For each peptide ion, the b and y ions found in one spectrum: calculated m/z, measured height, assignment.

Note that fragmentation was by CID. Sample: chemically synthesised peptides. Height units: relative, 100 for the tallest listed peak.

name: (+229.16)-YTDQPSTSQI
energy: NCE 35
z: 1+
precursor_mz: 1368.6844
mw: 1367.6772
mz_array: [393.234,494.281,609.308,632.325,737.367,760.384,834.419,921.452,976.458,1022.499,1109.531,1237.590]
intensity_array: [2,6,100,12,71,5,5,12,3,22,21,49]
label: ["b1","b2","b3","y6","b4","y7","b5","b6","y9","b7","b8","b9"]

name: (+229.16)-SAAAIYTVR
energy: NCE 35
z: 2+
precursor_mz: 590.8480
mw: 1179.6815
mz_array: [175.119,274.187,317.202,326.195,361.713,375.235,388.239,397.232,432.751,459.276,530.314,538.298,643.398,651.382,722.420,793.457,806.461,864.494,907.509,1006.577]
intensity_array: [20,5,22,3,43,5,22,2,2,26,74,27,100,13,38,30,60,31,43,16]
label: ["y1","y2","b1","y5^2","y6^2","y3","b2","y7^2","y8^2","b3","b4","y4","b5","y5","y6","y7","b6","y8","b7","b8"]

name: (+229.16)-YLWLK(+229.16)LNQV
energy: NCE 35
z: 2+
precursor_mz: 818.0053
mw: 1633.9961
mz_array: [360.188,393.234,473.272,506.318,581.873,638.415,692.397,695.437,759.466,805.481,830.530,943.614,1129.693,1162.739,1242.777,1275.823,1389.866]
intensity_array: [2,19,2,22,34,38,17,57,100,14,16,20,28,5,17,2,4]
label: ["y3","b1","y4","b2","b5^2","b6^2","b3","b7^2","b8^2","b4","y5","y6","y7","b5","y8","b6","b7"]

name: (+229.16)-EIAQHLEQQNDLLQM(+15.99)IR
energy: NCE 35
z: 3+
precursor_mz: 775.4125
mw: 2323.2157
mz_array: [288.203,359.213,404.729,435.238,461.271,472.297,525.793,543.334,563.297,589.822,637.830,653.851,671.393,676.381,702.351,710.873,758.893,768.386,789.465,808.451,824.928,827.422,881.470,904.492,921.536,945.500,983.512,1018.535,1050.578,1075.559,1146.594,1178.637,1274.652,1403.695,1516.779]
intensity_array: [7,11,79,14,54,11,89,18,36,82,4,75,100,36,11,57,11,7,32,46,61,14,43,25,25,29,4,54,25,21,25,7,21,21,4]
label: ["y2","b1","b5^2","y3","b6^2","b2","b7^2","b3","y4","b8^2","y10^2","b9^2","b4","y5","y11^2","b10^2","y12^2","b11^2","y6","b5","b12^2","y13^2","b13^2","y7","b6","b14^2","y16^2","y8","b7","b16^2","y9","b8","y10","y11","y12"]

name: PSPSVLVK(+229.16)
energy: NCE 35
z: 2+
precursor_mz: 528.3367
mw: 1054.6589
mz_array: [185.092,369.177,376.276,387.768,436.294,468.245,475.344,479.810,581.329,588.428,680.398,687.497,774.529,871.581]
intensity_array: [3,4,40,2,100,13,43,7,17,46,15,8,4,8]
label: ["b2","b4","y1","y5^2","y6^2","b5","y2","y7^2","b6","y3","b7","y4","y5","y6"]

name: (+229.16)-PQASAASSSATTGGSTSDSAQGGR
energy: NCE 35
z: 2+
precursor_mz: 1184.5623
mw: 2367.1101
mz_array: [417.220,455.282,488.258,526.319,575.290,613.351,684.388,690.317,755.425,777.349,842.457,878.396,929.489,965.428,1016.521,1022.450,1079.471,1087.558,1188.606,1281.567,1289.653,1346.675,1352.604,1403.696,1439.636,1490.728,1526.668,1591.776,1613.700,1678.808,1684.737,1755.774,1793.835,1842.806,1880.867,1913.843,1951.904]
intensity_array: [1,18,3,19,100,29,32,6,39,8,20,8,13,10,15,11,32,18,5,23,7,5,11,7,20,9,19,3,30,3,22,15,65,18,3,9,3]
label: ["y4","b2","y5","b3","y6","b4","b5","y7","b6","y8","b7","y9","b8","y10","b9","y11","y12","b10","b11","y14","b12","b13","y15","b14","y16","b15","y17","b16","y18","b17","y19","y20","b18","y21","b19","y22","b20"]

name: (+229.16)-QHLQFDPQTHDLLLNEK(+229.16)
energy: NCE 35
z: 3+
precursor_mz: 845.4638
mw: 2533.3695
mz_array: [358.229,368.719,376.276,495.288,499.766,505.318,548.293,605.853,608.372,612.322,619.361,656.377,662.846,720.406,731.375,732.445,736.430,768.933,788.889,826.446,883.499,899.980,901.973,958.613,964.010,998.526,1015.536,1020.552,1073.640,1080.058,1089.081,1210.699,1223.637,1311.747,1324.685,1461.744,1536.858]
intensity_array: [3,1,16,4,6,8,1,5,7,4,27,6,3,2,6,33,7,100,53,4,5,2,13,29,2,84,10,3,11,4,3,5,3,3,2,1,4]
label: ["b1","b4^2","y1","b2","b6^2","y2","b7^2","y8^2","b3","b8^2","y3","y9^2","b9^2","y10^2","b10^2","y4","b4","y11^2","b11^2","y12^2","b5","y13^2","b13^2","y6","y14^2","b6","b15^2","y15^2","y7","b16^2","y16^2","y8","b8","y9","b9","b10","y11"]

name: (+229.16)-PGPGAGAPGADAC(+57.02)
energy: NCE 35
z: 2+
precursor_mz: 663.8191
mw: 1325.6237
mz_array: [250.086,365.113,384.244,590.224,609.356,718.282,737.414,943.394,962.526,1077.553,1148.590]
intensity_array: [2,3,1,85,7,5,100,1,7,4,9]
label: ["y2","y3","b2","y6","b5","y8","b7","y11","b10","b11","b12"]